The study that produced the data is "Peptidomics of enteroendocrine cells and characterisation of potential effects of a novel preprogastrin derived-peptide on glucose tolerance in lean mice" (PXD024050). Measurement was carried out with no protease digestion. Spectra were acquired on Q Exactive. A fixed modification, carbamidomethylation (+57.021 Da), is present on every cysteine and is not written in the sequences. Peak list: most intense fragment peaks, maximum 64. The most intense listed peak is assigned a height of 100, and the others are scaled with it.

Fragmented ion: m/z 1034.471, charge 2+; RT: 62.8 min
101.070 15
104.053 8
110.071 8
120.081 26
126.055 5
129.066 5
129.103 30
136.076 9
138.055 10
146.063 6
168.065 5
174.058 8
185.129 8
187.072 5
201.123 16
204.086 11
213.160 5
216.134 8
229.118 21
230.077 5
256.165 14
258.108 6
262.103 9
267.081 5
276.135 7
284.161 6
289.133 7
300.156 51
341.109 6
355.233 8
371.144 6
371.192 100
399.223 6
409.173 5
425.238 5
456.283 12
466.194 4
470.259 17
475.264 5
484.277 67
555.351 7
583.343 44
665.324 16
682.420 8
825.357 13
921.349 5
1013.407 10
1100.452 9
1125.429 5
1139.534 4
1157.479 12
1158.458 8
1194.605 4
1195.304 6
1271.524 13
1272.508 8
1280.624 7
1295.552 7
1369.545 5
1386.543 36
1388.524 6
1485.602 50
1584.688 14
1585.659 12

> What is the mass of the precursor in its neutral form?
2066.927 Da, the result of (m/z minus 1.00728) times 2.

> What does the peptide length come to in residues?
Its length is 21 residues.

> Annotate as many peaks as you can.
  101.070 int AG-CO
  104.053 immonium M
  120.081 immonium F
  129.066 int AG
  185.129 int IA
  201.123 a2+
  213.160 int LV
  229.118 b2+
  230.077 int DN
  256.165 int IAA
  262.103 y3+
  276.135 int AGF
  289.133 int CK
  300.156 b3+
  355.233 int AALV
  371.192 b4+
  409.173 y4+
  456.283 a5+
  466.194 y5+
  484.277 b5+
  555.351 a6+
  583.343 b6+
  665.324 y7+
  682.420 b7+
  825.357 y8+
  1013.407 y10+
  1100.452 y11+
  1157.479 y12+
  1271.524 y13+
  1386.543 y14+
  1485.602 y15+
  1584.688 y16+

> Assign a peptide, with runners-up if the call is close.
DIAALVVDNGSGMCKAGFAGD
ID confidence: strong, 90%

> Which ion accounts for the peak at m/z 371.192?
The annotation at m/z 371.192 is b4+, which stands for the first 4 residues (DIAA), charge 1+.